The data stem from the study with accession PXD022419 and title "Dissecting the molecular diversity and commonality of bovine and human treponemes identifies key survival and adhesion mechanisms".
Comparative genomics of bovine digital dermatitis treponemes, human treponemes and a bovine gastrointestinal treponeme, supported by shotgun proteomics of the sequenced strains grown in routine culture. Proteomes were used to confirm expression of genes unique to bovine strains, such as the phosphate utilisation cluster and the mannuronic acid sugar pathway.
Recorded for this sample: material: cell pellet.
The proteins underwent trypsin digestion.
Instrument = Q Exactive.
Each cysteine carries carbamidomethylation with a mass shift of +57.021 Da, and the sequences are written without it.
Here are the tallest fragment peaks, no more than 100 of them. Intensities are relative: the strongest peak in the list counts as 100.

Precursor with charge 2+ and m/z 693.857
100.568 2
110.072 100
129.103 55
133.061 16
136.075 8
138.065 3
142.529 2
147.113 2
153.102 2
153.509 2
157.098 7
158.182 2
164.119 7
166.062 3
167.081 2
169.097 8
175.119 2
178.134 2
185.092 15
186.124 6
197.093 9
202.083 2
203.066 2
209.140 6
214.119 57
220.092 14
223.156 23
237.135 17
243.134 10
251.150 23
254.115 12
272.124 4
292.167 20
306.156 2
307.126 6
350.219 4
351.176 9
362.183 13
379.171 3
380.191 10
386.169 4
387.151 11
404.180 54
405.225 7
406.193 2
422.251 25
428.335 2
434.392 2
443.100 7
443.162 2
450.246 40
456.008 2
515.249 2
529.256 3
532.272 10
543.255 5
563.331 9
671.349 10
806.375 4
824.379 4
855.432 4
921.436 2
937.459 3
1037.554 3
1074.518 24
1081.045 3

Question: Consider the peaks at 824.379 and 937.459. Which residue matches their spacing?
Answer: The peaks are 113.080 apart, matching leucine or isoleucine (L/I) with residue mass 113.084.

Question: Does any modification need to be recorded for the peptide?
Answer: None to report.

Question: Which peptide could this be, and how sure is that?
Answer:
* VNVHIEYKPSSN (prob. 99%)

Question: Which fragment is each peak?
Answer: 110.07 immonium H, 133.06 y1, 136.08 immonium Y, 157.10 internal PS-28, 167.08 internal PS-18, 185.09 internal PS, 186.12 a2, 197.09 b2-17, 202.08 y2-18, 203.07 y2-17, 209.14 internal VH-28, 214.12 b2, 220.09 y2, 223.16 internal HI-28, 237.14 internal VH, 243.13 internal IE, 251.15 internal HI, 254.12 internal PSS-18, 272.12 internal PSS, 292.17 internal YK, 307.13 y3, 350.22 internal VHI, 351.18 internal NVH, 362.18 internal HIE-18, 380.19 internal HIE, 386.17 y4-18, 387.15 y4-17, 404.18 y4, 422.25 a4, 450.25 b4, 515.25 y5-17, 529.26 y9-17^2, 532.27 y5, 543.26 internal HIEY, 563.33 b5, 806.38 y7-18, 824.38 y7, 855.43 b7, 937.46 y8, 1074.52 y9

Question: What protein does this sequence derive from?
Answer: Lipoprotein (FUT82_06000, A0A0B7GR82, Treponema phagedenis), residues 228 to 239.

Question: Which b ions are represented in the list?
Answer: b2, b4, b5 and b7.

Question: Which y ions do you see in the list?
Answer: y1, y2, y3, y4, y5, y7, y8 and y9.

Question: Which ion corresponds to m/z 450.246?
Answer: m/z 450.246 is due to b4, that is, the first 4 residues (VNVH), charge 1+.